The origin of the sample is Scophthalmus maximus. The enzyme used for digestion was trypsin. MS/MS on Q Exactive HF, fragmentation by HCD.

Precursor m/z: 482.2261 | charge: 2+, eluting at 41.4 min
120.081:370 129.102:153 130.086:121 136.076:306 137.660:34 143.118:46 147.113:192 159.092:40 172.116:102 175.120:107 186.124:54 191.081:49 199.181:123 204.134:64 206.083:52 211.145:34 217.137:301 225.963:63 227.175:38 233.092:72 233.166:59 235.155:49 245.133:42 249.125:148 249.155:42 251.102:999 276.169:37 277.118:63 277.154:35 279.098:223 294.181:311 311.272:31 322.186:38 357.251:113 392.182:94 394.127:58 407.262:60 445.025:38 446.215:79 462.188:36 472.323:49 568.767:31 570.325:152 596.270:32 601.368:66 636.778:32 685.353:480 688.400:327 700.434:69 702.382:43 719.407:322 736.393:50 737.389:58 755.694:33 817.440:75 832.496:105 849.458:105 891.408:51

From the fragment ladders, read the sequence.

Precursor m/z 482.2261, charge 2+, neutral mass 962.438 Da.

y series, read from the C-terminus, starting from water plus a proton (19.018):
y1 147.113: +128.095 = K
y2 294.181: +147.068 = F
y3 407.262: +113.081 = L/I
y4 570.325: +163.063 = Y
y5 685.353: +115.028 = D
Between the last y ion and the whole peptide (MH+): 278.09 = perhaps D + Y, or F + M, or M + M(+15.99) (order unknown)

Take a proton (1.007) as the start and read the b series from the N-terminus:
b2 279.098: +278.091 = perhaps D + Y, or F + M, or M + M(+15.99) (order unknown)
b3 394.127: +115.029 = D

Sequence with mass gaps: {278.091}DYLFK. L = Leu or Ile.

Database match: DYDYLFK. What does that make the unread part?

The gap of 278.091 is DY, calculated 278.090.
Calculated mass 962.439 Da; observed 962.438 Da.

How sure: very strong
Fragment annotation: 147.113 -> y1, 294.181 -> y2, 407.262 -> y3, 570.325 -> y4, 685.353 -> y5, 279.098 -> b2, 394.127 -> b3, 129.102 -> y1-H2O, 130.086 -> y1-NH3, 276.169 -> y2-H2O, 277.154 -> y2-NH3, 251.102 -> a2, 392.182 -> internal-DYL, 120.081 -> Imm-F, 136.076 -> Imm-Y